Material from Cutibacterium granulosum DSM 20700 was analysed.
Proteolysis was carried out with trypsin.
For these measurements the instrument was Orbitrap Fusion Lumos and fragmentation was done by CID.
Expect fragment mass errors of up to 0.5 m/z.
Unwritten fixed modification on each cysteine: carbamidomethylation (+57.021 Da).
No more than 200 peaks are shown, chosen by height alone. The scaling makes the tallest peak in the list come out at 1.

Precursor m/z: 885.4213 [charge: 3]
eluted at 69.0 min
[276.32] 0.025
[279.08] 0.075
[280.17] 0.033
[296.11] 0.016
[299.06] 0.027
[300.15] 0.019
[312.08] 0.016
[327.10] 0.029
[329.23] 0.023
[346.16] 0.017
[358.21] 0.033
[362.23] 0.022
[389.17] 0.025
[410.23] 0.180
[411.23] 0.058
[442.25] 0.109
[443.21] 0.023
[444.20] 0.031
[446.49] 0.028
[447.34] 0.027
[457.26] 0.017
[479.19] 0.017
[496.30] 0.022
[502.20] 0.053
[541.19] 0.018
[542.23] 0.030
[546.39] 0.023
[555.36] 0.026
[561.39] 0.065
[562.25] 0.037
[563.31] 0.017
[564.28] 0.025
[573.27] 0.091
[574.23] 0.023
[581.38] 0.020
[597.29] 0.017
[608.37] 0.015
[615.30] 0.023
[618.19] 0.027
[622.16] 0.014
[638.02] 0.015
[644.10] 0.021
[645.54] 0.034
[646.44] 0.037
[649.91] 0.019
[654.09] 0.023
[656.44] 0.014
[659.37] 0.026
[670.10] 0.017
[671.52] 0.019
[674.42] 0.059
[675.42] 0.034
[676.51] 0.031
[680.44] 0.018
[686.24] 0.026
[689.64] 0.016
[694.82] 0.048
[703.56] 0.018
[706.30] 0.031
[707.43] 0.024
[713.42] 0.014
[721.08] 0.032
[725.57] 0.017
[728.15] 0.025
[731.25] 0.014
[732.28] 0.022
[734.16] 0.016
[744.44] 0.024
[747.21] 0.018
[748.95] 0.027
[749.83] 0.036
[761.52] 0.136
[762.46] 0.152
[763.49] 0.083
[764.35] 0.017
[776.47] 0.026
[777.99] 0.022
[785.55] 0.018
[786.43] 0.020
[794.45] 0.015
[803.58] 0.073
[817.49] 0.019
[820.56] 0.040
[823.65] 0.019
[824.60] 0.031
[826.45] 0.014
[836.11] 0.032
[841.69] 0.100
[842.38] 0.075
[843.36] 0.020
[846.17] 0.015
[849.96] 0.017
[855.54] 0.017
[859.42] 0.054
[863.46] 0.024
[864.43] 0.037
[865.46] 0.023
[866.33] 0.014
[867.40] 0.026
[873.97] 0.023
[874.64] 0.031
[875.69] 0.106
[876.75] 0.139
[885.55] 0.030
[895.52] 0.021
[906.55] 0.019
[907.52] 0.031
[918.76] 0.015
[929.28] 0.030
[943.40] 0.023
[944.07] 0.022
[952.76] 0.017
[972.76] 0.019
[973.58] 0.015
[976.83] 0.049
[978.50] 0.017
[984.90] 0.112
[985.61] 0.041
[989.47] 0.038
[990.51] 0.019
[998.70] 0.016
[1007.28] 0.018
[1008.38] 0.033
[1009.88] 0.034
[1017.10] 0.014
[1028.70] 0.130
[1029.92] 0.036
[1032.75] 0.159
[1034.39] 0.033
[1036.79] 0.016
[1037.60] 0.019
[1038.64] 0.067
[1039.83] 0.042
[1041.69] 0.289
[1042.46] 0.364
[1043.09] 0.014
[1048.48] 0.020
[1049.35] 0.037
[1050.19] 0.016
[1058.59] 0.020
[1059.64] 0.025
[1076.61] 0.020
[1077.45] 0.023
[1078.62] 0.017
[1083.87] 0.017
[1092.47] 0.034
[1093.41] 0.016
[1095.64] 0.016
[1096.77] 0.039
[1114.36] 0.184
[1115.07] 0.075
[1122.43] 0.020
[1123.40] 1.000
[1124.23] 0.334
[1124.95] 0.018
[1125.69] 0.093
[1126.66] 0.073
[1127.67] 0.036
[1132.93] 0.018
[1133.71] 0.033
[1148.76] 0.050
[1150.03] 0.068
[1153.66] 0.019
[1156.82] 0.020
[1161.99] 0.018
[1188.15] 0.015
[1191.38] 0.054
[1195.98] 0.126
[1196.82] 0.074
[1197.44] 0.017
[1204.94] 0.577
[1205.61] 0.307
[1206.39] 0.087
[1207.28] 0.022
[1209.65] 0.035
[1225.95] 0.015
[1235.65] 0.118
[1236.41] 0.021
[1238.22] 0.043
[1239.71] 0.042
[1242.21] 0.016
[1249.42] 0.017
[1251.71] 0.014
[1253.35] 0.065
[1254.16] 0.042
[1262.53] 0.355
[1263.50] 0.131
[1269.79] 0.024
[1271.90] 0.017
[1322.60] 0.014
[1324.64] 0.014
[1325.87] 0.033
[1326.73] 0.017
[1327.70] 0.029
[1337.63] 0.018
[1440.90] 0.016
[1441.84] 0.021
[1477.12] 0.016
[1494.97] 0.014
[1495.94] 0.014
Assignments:
  410.23 y3 +YDI
  573.27 y4 +Y
  1077.45 y8
  1205.61 y19^2+
  358.21 b3 +EDL
  984.90 b16^2+
  1041.69 b17^2+ +L
  1123.40 b18^2+ +Y
  1204.94 b19^2+ +Y
  1262.53 b20^2+ +D
  841.69 b20^3+
  1032.75 b17-H2O^2+
  1195.98 b19-H2O^2+ or b19-NH3^2+
  574.23 y4 isotope
  1078.62 y8 isotope
Proposed peptide: EDLAELQQRPHPYEFDLYYDI
How sure: 0.99
Elemental formula: C122H172N28O39
Calculated monoisotopic mass: 2653.2336 Da
Mass error: +3.2 ppm
Explained intensity: 33%
Protein: Glutamine synthetase (H641_07422, U1F9V5)
Position in protein: 453-473
Organism: Cutibacterium granulosum